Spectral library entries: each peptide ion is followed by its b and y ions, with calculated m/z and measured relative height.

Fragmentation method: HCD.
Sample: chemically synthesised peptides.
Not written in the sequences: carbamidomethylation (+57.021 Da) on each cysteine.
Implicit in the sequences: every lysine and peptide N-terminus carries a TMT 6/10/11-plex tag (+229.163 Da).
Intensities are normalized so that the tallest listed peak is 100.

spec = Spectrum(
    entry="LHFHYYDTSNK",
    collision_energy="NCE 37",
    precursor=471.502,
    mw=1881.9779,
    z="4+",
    msms=[(240.660,3,"b2^2"),(245.663,2,"y2^2"),(314.194,3,"b3^2"),(343.254,17,"b1"),(376.276,80,"y1"),(382.724,100,"b4^2"),(402.536,9,"b7^3"),(464.256,52,"b5^2"),(480.313,41,"b2"),(490.319,68,"y2"),(545.787,11,"b6^2"),(577.351,13,"y3"),(603.301,45,"b7^2"),(627.382,51,"b3"),(764.440,17,"b4"),(927.504,1,"b5")]
)

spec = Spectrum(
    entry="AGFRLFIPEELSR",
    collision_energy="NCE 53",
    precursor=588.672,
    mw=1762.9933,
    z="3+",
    msms=[(120.081,100,"imm F"),(175.119,51,"y1"),(262.151,11,"y2"),(301.207,20,"b1"),(331.203,29,"b4^2"),(358.229,36,"b2"),(375.235,16,"y3"),(387.745,5,"b5^2"),(461.279,16,"b6^2"),(504.278,8,"y4"),(505.297,21,"b3"),(517.821,5,"b7^2"),(566.347,2,"b8^2"),(630.869,3,"b9^2"),(633.320,5,"y5"),(661.398,1,"b4"),(730.373,15,"y6"),(843.457,2,"y7"),(921.551,1,"b6"),(990.525,2,"y8"),(1103.609,3,"y9")]
)

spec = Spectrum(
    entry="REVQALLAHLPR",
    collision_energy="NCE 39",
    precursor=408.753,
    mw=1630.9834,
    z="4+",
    msms=[(175.119,44,"y1"),(193.639,2,"b1^2"),(258.161,4,"b2^2"),(261.661,25,"y4^2"),(272.172,66,"y2"),(297.180,4,"y5^2"),(307.695,4,"b3^2"),(353.722,2,"y6^2"),(371.724,44,"b4^2"),(385.256,48,"y3"),(407.243,90,"b5^2"),(463.785,100,"b6^2"),(520.327,52,"b7^2"),(522.315,26,"y4"),(555.845,22,"b8^2"),(593.352,15,"y5"),(614.382,2,"b3"),(706.436,3,"y6"),(742.441,4,"b4"),(813.478,13,"b5"),(926.562,11,"b6"),(1039.646,2,"b7"),(1110.683,2,"b8")]
)

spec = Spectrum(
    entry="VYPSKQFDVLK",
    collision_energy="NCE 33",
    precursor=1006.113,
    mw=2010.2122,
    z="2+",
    msms=[(329.239,100,"b1"),(376.276,58,"y1"),(489.360,24,"y2"),(492.302,89,"b2"),(588.428,72,"y3"),(676.387,5,"b4"),(703.455,9,"y4"),(712.403,47,"b8^2"),(760.466,75,"y9^2"),(761.937,18,"b9^2"),(818.479,21,"b10^2"),(841.998,88,"y10^2"),(850.524,15,"y5"),(978.582,12,"y6"),(1033.645,8,"b5"),(1161.703,15,"b6"),(1308.772,6,"b7"),(1423.799,35,"b8"),(1519.925,39,"y9"),(1522.867,12,"b9"),(1682.988,17,"y10")]
)

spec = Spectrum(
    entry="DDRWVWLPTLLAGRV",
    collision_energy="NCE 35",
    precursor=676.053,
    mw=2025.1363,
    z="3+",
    msms=[(308.666,24,"b3^2"),(345.197,24,"b1"),(401.706,12,"b4^2"),(402.246,12,"y4"),(413.761,24,"y8^2"),(451.240,18,"b5^2"),(460.224,12,"b2"),(515.330,18,"y5"),(544.280,59,"b6^2"),(600.822,71,"b7^2"),(628.414,18,"y6"),(649.348,6,"b8^2"),(699.872,24,"b9^2"),(729.462,24,"y7"),(756.414,29,"b10^2"),(783.967,18,"y13^2"),(812.956,12,"b11^2"),(826.515,100,"y8"),(841.480,29,"y14^2"),(901.473,6,"b5"),(939.599,12,"y9"),(1087.552,12,"b6"),(1125.678,6,"y10"),(1200.636,6,"b7"),(1410.826,6,"y12")]
)

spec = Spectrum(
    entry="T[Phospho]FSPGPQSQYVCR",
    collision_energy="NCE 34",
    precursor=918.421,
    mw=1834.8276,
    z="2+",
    msms=[(175.119,34,"y1"),(335.150,21,"y2"),(411.184,59,"b1"),(434.218,12,"y3"),(519.245,5,"y8^2"),(558.253,8,"b2"),(596.282,48,"y10^2"),(597.281,14,"y4"),(639.798,8,"y11^2"),(645.285,31,"b3"),(725.340,9,"y5"),(799.359,8,"b5"),(812.372,17,"y6"),(1037.483,18,"y8"),(1094.505,18,"y9"),(1191.557,100,"y10"),(1278.590,30,"y11"),(1425.658,26,"y12")]
)

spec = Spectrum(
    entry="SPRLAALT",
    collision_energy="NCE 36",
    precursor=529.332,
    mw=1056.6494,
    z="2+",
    msms=[(120.066,25,"y1"),(233.150,26,"y2"),(304.187,1,"y3"),(317.202,42,"b1"),(342.224,10,"b4^2"),(377.742,30,"b5^2"),(413.261,100,"b6^2"),(469.803,97,"b7^2"),(570.356,6,"b3"),(644.409,3,"y6"),(683.440,3,"b4"),(741.462,52,"y7"),(754.477,16,"b5"),(825.514,42,"b6"),(938.598,10,"b7")]
)

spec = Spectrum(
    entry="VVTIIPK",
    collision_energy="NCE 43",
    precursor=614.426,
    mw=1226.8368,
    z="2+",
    msms=[(329.239,41,"b1"),(376.276,16,"y1"),(428.307,21,"b2"),(473.328,100,"y2"),(529.355,37,"b3"),(586.413,11,"y3"),(642.439,26,"b4"),(699.497,2,"y4"),(755.523,12,"b5"),(800.544,3,"y5"),(899.613,2,"y6")]
)

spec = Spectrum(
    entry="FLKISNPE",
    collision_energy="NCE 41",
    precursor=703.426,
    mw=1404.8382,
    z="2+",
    msms=[(148.060,3,"y1"),(245.113,100,"y2"),(359.156,2,"y3"),(377.239,46,"b1"),(480.836,24,"b4^2"),(490.323,23,"b2"),(524.352,30,"b5^2"),(581.373,42,"b6^2"),(629.900,4,"b7^2"),(847.581,11,"b3"),(916.530,3,"y6"),(960.665,4,"b4"),(1029.614,2,"y7"),(1047.697,1,"b5")]
)

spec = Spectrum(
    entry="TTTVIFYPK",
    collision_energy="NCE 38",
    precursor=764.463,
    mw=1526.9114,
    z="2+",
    msms=[(331.218,15,"b1"),(376.276,16,"y1"),(432.266,12,"b2"),(473.328,100,"y2"),(533.313,30,"b3"),(632.382,43,"b4"),(636.392,21,"y3"),(745.466,40,"b5"),(783.460,17,"y4"),(892.534,28,"b6"),(896.544,10,"y5"),(995.613,3,"y6"),(1055.597,11,"b7"),(1096.660,2,"y7"),(1197.708,2,"y8")]
)

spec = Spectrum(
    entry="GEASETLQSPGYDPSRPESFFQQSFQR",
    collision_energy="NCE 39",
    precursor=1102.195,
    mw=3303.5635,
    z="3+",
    msms=[(175.119,46,"y1"),(287.192,15,"b1"),(303.178,7,"y2"),(416.234,40,"b2"),(450.246,8,"y3"),(487.271,28,"b3"),(537.278,11,"y4"),(574.303,29,"b4"),(665.337,10,"y5"),(703.346,50,"b5"),(804.394,63,"b6"),(870.926,100,"y14^2"),(917.478,26,"b7"),(940.464,11,"y7"),(1045.536,29,"b8"),(1087.532,16,"y8"),(1132.568,15,"b9"),(1174.564,27,"y9"),(1303.607,4,"y10"),(1384.654,6,"b23^2"),(1400.659,64,"y11"),(1564.733,11,"b13"),(1565.733,8,"b26^2")]
)